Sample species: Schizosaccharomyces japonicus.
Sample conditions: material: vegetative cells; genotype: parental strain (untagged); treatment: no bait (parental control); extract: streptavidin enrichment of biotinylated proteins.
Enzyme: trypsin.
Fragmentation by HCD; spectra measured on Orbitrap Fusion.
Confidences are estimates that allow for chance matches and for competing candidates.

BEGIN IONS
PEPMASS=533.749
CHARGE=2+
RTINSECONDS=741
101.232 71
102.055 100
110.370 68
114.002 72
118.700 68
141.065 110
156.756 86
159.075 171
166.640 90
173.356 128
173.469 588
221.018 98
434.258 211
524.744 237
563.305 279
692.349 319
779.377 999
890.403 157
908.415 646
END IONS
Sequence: GTESEESISK, high, 99%
Modifications: none
Chemical formula: C42H71N11O21
Calculated mass: 1065.4826 Da
Residues whose order the peaks leave open: G1-T2, S7-K10
Matched peaks:
434.258,y4
563.305,y5
692.349,y6
779.377,y7
908.415,y8
159.075,b2
890.403,y8-H2O
141.065,b2-H2O
524.744,precursor-H2O++
102.055,Imm-E